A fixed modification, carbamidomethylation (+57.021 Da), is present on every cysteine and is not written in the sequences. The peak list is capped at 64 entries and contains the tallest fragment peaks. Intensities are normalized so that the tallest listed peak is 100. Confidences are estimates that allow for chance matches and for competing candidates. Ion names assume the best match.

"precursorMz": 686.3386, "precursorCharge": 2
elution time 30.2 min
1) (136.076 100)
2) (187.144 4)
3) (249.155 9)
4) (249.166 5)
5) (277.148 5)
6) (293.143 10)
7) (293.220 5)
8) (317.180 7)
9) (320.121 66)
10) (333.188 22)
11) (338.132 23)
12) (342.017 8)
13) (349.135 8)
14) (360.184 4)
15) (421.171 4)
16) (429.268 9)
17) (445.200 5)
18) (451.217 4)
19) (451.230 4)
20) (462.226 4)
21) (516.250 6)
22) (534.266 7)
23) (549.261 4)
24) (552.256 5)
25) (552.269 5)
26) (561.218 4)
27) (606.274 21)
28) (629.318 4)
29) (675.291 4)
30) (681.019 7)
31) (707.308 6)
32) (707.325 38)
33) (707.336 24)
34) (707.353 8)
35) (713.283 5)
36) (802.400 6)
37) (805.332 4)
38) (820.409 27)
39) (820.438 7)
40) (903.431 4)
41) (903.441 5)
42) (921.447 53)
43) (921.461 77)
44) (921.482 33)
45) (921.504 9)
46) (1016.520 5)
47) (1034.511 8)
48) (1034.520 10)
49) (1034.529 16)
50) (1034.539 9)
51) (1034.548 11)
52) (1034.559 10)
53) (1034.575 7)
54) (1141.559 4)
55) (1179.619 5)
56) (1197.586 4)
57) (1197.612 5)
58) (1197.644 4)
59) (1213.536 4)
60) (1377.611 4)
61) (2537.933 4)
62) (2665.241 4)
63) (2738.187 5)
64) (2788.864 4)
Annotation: y2 (333.188); y3 (462.226); y4 (549.261); y5 (606.274); y6 (707.336); y7 (820.409); y8 (921.461); y9 (1034.548); y10 (1197.612); b3 (338.132); b4 (451.217); b5 (552.269); y3-NH3 (445.200); y7-H2O (802.400); y8-H2O (903.441); y9-H2O (1016.520); y10-H2O (1179.619); b3-H2O (320.121); b5-H2O (534.266); internal LTLT (429.268); imm(Y) (136.076)
Peptide: SSYLTLTGSEWK - 99%
PTMs: none
Calculated mass: 1370.6718 Da
Mass error: -6.7 ppm
Matched intensity: 54%
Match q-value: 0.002
Precursor neutral mass: 1370.663 Da
Specificity: one end was not made by the enzyme

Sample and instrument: Proteolysis was carried out with trypsin. Mass spectrometer used: TripleTOF 6600.